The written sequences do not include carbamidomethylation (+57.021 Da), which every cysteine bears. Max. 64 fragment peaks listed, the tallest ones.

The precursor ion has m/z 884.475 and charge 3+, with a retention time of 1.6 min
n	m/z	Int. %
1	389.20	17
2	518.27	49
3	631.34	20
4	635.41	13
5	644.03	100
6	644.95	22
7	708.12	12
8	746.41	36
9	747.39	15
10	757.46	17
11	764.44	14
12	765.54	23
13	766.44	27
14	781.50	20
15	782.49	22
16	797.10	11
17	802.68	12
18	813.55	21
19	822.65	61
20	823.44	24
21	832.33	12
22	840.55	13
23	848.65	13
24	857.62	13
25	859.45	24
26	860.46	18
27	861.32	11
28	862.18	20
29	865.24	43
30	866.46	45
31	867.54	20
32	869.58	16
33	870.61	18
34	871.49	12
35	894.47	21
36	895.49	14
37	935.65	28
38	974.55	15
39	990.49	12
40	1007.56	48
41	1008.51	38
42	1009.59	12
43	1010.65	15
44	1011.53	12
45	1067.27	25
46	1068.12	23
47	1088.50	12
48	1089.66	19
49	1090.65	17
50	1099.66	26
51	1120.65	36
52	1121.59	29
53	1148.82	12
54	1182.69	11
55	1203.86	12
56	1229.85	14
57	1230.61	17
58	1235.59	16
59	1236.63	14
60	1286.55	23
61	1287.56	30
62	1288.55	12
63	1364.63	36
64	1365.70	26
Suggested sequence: LLQVGGN[+0.9840]VLLLDEPTNDLDIETLR (confidence 45%); or LLQVGGNVLLLDEPTNDLDIETLR as its M+1 isotope (confidence 15%); or LLQVGGNVLLLDEPTN[+0.9840]DLDIETLR (confidence 10%); or LLQ[+0.9840]VGGNVLLLDEPTNDLDIETLR (confidence 10%); or other (confidence 20%)
Neutral mass: 2650.403 Da
Marked peaks (best match): 389.20 y3 | 518.27 y4 | 631.34 y5 | 746.41 y6 | 859.45 y7 | 974.55 y8 | 1088.50 y9 | 1286.55 y11 | 644.03 y11^2 | 822.65 y14^2 | 935.65 y16^2 | 1099.66 y20^2 | 1182.69 b22^2 | 764.44 b8-18 | 990.49 b10-18 | 782.49 b8 or b15^2 | 747.39 y6 isotope

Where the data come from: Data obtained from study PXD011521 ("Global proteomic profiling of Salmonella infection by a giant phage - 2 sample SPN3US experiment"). Cells pelleted and boiled in SDS buffer; SDS-PAGE with six gel slices per lane; TCEP reduction, iodoacetamide alkylation, trypsin digestion; label-free HPLC-ESI-MS/MS on an LTQ Orbitrap Velos Pro. Enzyme: trypsin. The mass spectrometer was LTQ Orbitrap Velos. Fragments were measured at unit resolution, so match them within 0.5 m/z.